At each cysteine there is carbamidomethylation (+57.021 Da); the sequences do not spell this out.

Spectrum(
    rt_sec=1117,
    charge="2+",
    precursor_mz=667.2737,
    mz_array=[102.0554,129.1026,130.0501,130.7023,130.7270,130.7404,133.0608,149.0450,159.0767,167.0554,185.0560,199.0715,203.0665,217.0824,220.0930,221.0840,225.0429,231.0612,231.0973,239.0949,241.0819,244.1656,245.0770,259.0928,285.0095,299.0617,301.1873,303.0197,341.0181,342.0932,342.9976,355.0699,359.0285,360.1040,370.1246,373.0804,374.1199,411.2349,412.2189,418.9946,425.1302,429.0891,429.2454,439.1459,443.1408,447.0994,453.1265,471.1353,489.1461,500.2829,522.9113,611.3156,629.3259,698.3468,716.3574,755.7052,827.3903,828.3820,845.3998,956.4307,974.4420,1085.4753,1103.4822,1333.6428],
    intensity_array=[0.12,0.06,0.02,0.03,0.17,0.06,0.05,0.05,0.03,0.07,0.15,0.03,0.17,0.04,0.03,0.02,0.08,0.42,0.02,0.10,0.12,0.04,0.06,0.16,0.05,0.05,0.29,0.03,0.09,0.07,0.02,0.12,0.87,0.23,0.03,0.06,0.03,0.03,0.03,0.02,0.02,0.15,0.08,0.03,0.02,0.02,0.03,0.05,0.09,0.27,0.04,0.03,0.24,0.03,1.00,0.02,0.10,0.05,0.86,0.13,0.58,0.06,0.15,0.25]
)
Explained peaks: 244.1656 y2, 301.1873 y3, 429.2454 y4, 500.2829 y5, 629.3259 y6, 716.3574 y7, 845.3998 y8, 974.4420 y9, 1103.4822 y10, 231.0612 b2, 360.1040 b3, 489.1461 b4, 129.1026 y1-H2O, 411.2349 y4-H2O, 412.2189 y4-NH3, 611.3156 y6-H2O, 698.3468 y7-H2O, 827.3903 y8-H2O, 956.4307 y9-H2O, 1085.4753 y10-H2O, 342.0932 b3-H2O, 471.1353 b4-H2O, 203.0665 a2, 199.0715 ES-H2O internal, 217.0824 ES internal, 231.0973 EE-CO internal, 241.0819 EE-H2O internal, 245.0770 DE internal, 259.0928 EE internal, 374.1199 DEE internal, 102.0554 imm E
Top candidate: DDEEESEAQGPK
Conf.: confident
Mods: none
Elemental formula: C52H80N14O27
Error: +0.8 ppm
Bond coverage: 9 of 11
Observed mass: 1332.533 Da

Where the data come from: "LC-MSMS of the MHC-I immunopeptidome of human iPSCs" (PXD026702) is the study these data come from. organism=Homo sapiens. The sample: strain: Fibro-iPSC; material: cells; treatment: untreated; extract: MHC class I immunoprecipitation (W6/32). Take into account that no protease digestion was applied to these peptides. Instrument | Q Exactive HF.